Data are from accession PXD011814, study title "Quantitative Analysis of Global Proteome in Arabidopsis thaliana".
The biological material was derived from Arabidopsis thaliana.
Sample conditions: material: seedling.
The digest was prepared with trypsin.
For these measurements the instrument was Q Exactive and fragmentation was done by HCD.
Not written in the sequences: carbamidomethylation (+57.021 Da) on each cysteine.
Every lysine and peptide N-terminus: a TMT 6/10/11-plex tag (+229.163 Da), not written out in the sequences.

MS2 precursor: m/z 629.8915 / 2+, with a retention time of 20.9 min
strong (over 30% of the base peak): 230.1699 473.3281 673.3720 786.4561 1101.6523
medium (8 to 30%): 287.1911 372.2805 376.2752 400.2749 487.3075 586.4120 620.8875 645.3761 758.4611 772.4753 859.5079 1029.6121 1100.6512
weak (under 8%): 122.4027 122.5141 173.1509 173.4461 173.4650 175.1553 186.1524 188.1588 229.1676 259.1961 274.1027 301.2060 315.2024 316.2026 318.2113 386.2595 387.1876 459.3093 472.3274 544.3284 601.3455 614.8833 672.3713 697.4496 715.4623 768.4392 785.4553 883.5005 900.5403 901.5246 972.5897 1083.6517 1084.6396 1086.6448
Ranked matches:
#1 GISGEIPK (0.99)
Modified residues: only the fixed ones
Monoisotopic mass: 1257.7698 Da
Intensity explained: 77%
Backbone bonds with an ion: 7 of 7
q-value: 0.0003
Stretches of unproven order: none
Marked peaks:
- y1+, 376.2752
- y2+, 473.3281
- y3+, 586.4120
- y5+, 772.4753
- y6+, 859.5079
- y7+, 972.5897
- b1+, 287.1911
- b2+, 400.2749
- b3+, 487.3075
- b4+, 544.3284
- b5+, 673.3720
- b6+, 786.4561
- b7+, 883.5005
- y4-H2O+, 697.4496
- b6-H2O+, 768.4392
- a1+, 259.1961
- a2+, 372.2805
- a3+, 459.3093
- a5+, 645.3761
- a6+, 758.4611
- precursor-H2O++, 620.8875
- int. SGE, 274.1027
- int. ISGE, 387.1876
- intact tag, 230.1699